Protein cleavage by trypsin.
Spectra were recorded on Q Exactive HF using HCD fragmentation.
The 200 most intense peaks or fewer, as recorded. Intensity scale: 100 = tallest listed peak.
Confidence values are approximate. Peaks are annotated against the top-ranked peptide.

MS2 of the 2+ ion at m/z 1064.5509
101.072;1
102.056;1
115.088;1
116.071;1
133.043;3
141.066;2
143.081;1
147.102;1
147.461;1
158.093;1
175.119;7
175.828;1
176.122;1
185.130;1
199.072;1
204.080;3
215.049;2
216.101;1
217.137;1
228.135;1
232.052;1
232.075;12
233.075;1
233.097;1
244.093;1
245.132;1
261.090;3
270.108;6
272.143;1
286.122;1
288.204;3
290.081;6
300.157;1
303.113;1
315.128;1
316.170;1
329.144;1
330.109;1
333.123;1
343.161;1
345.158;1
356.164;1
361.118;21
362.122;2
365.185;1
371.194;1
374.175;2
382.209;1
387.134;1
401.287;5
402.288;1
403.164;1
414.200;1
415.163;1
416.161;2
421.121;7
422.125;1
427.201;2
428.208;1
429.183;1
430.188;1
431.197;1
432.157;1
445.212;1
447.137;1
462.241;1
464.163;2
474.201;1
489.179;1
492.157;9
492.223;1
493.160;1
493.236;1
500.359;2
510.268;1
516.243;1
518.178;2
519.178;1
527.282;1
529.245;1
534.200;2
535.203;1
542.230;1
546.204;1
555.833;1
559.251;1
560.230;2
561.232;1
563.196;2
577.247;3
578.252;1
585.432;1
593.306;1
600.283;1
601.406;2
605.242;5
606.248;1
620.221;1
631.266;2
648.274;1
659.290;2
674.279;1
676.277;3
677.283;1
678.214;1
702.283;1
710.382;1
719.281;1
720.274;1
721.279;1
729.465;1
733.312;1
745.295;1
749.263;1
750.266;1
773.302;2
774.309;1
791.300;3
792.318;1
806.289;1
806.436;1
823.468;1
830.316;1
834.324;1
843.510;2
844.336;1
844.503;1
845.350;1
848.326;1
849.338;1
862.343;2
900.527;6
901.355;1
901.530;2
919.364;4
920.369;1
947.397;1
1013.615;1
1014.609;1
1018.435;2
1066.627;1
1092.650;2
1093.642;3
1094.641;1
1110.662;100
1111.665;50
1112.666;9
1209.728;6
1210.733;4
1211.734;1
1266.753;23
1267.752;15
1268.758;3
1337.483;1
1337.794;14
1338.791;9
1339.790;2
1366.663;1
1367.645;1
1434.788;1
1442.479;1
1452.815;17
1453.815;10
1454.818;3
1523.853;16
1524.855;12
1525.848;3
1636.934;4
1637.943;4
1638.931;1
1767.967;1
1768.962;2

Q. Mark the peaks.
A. 101.072 imm Q; 102.056 imm E; 133.043 imm C(cam); 158.093 y1-NH3; 175.119 y1; 176.122 y1 iso1; 185.130 int LA; 204.080 a2; 217.137 int ML-CO; 228.135 int AGV; 232.075 b2; 233.097 int EM-CO; 244.093 int DAG; 245.132 int ML; 261.090 int EM; 288.204 y2; 290.081 int C(+57.02)E; 300.157 int LAD; 315.128 int ADAG; 316.170 int MLA; 333.123 a3; 343.161 int DAGV; 356.164 int EML-H2O; 361.118 b3; 362.122 b3 iso1; 371.194 int LADA; 374.175 int EML; 382.209 int PLGN; 401.287 y3; 402.288 y3 iso1; 421.121 int C(+57.02)EM; 422.125 int C(+57.02)EM iso1; 431.197 int MLAD; 445.212 int EMLA; 464.163 a4; 492.157 b4; 493.160 b4 iso1; 500.359 y4; 510.268 int PLGNQ; 555.833 y10++; 577.247 a5; 578.252 a5 iso1; 601.406 y5; 605.242 b5; 606.248 b5 iso1; 676.277 b6; 677.283 b6 iso1; 729.465 y6; 773.302 b7-H2O; 774.309 b7-H2O iso1; 791.300 b7; 843.510 y7; 844.336 b8-H2O; 862.343 b8; 900.527 y8; 901.355 b9-H2O; 901.530 y8 iso1; 919.364 b9; 920.369 b9 iso1; 1013.615 y9; 1014.609 y9 iso1; 1018.435 b10; 1092.650 y10-H2O; 1093.642 y10-NH3; 1094.641 y10-NH3 iso1; 1110.662 y10; 1111.665 y10 iso1; 1112.666 y10 iso2; 1209.728 y11; 1210.733 y11 iso1; 1211.734 y11 iso2; 1266.753 y12; 1267.752 y12 iso1; 1268.758 y12 iso2; 1337.794 y13; 1338.791 y13 iso1; 1339.790 y13 iso2; 1452.815 y14; 1453.815 y14 iso1; 1454.818 y14 iso2; 1523.853 y15; 1524.855 y15 iso1; 1525.848 y15 iso2; 1636.934 y16; 1637.943 y16 iso1; 1767.967 y17; 1768.962 y17 iso1

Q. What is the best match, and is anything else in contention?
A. AC(+57.02)EMLADAGVPLGNQTVLLR [0.99]

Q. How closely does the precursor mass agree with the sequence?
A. A theoretical m/z of 1064.5481 puts the error at +2.6 ppm.

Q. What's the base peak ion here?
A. Peak m/z 1110.662 -> y10: the last 10 residues (PLGNQTVLLR), charge 1+.

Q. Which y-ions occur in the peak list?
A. y1, y2, y3, y4, y5, y6, y7, y8, y9, y10, y11, y12, y13, y14, y15, y16 and y17.

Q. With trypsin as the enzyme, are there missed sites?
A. No.